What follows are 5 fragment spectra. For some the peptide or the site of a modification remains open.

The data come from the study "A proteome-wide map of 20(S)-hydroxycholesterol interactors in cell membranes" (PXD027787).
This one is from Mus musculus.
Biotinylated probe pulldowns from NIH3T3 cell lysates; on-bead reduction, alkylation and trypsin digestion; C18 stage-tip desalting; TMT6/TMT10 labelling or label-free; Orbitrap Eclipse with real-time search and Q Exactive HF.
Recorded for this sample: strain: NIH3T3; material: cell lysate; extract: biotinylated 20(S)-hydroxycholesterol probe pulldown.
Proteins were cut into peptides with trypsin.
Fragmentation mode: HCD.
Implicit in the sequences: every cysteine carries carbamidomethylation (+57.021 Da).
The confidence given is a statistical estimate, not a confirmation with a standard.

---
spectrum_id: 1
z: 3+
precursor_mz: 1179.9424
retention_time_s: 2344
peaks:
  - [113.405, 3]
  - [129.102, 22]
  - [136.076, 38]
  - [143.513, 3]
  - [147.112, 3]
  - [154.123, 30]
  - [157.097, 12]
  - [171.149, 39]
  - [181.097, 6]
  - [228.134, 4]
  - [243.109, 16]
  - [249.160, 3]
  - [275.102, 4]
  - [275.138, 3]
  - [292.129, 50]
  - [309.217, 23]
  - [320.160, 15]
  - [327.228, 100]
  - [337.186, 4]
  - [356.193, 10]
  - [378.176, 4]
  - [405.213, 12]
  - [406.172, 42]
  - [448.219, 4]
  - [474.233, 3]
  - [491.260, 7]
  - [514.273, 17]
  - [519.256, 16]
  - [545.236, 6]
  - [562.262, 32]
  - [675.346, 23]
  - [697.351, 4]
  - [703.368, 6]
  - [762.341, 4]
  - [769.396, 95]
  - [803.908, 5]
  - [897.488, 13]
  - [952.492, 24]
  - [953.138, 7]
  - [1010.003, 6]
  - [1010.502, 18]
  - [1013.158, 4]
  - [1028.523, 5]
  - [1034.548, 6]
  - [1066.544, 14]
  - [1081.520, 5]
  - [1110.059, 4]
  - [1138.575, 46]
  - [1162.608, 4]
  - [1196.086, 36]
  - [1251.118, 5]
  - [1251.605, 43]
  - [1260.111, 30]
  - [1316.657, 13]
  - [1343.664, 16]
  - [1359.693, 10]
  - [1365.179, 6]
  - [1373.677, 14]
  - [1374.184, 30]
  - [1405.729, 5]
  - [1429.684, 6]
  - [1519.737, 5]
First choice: none found

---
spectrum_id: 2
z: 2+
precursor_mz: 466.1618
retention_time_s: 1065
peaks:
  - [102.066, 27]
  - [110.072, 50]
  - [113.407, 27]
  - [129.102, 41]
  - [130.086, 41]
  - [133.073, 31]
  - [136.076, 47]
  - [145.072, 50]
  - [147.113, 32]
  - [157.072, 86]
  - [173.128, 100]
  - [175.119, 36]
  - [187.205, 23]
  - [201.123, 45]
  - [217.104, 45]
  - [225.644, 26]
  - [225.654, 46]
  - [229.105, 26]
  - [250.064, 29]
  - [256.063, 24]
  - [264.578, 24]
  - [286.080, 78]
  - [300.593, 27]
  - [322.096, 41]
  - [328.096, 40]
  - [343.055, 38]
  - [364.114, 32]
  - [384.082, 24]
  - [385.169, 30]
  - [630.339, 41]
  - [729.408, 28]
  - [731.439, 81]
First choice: unassigned

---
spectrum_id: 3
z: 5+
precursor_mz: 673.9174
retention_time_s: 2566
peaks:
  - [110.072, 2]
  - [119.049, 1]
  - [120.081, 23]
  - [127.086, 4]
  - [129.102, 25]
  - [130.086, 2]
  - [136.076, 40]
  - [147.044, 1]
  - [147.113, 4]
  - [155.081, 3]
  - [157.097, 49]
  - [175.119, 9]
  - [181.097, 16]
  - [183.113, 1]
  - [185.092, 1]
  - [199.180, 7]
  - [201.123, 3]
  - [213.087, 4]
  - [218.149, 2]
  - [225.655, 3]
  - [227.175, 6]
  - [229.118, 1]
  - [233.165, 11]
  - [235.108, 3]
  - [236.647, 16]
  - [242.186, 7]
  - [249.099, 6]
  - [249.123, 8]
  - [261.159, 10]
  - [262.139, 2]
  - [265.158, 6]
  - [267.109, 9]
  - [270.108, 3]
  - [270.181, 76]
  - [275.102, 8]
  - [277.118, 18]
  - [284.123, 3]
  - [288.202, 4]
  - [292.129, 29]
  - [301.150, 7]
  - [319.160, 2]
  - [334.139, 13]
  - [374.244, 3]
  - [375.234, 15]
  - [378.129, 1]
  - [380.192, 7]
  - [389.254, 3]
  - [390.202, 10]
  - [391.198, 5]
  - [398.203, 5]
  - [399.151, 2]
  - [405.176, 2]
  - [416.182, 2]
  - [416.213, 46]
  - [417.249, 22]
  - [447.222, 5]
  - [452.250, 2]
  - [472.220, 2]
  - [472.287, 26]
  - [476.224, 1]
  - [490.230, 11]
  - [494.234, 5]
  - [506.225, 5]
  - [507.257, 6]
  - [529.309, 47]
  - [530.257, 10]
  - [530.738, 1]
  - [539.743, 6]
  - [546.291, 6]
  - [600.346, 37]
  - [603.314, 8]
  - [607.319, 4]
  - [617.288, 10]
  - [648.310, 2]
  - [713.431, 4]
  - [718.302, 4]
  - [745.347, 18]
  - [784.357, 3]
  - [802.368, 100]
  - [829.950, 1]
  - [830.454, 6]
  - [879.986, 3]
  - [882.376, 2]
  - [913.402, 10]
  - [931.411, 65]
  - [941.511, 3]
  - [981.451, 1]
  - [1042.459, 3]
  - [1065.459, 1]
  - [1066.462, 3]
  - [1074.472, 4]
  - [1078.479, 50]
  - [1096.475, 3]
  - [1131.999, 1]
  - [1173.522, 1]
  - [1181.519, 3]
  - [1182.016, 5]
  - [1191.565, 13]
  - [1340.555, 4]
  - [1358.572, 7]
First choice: no reliable match

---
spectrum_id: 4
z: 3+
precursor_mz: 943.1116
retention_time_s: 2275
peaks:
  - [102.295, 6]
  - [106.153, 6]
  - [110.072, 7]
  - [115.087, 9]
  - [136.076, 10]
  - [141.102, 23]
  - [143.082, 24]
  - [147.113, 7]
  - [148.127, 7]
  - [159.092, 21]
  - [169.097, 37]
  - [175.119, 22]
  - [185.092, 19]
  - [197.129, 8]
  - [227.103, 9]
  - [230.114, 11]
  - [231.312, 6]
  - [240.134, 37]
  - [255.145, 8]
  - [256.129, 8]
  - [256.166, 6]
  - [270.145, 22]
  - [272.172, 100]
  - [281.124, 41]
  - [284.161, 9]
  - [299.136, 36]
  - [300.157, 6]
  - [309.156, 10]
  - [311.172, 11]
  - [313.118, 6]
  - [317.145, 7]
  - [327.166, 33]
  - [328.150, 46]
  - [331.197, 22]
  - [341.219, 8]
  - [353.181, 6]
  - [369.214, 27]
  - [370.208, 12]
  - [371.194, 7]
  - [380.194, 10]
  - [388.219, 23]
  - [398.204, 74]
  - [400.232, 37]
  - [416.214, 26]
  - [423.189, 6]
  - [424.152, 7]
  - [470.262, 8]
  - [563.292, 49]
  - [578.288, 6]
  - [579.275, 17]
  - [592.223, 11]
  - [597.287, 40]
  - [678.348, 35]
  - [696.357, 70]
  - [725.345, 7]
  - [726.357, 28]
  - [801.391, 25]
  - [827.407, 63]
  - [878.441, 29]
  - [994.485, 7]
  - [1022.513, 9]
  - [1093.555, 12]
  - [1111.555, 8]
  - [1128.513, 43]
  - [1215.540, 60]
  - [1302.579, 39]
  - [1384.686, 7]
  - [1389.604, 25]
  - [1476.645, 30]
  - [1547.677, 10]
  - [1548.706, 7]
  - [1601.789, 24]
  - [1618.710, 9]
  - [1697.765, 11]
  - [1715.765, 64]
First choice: unknown

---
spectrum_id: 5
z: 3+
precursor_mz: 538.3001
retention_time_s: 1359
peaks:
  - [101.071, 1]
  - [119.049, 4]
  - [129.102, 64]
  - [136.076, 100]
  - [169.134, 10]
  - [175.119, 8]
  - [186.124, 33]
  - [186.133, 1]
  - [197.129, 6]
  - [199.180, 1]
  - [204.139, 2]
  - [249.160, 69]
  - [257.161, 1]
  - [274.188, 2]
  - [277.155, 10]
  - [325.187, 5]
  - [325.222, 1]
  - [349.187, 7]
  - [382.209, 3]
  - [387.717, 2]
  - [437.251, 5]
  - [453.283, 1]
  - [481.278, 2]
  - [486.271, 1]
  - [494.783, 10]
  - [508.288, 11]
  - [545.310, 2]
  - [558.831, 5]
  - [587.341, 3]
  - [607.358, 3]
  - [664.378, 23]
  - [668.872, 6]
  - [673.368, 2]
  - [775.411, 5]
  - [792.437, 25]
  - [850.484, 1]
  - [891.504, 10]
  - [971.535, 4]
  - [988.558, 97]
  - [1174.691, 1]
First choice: none found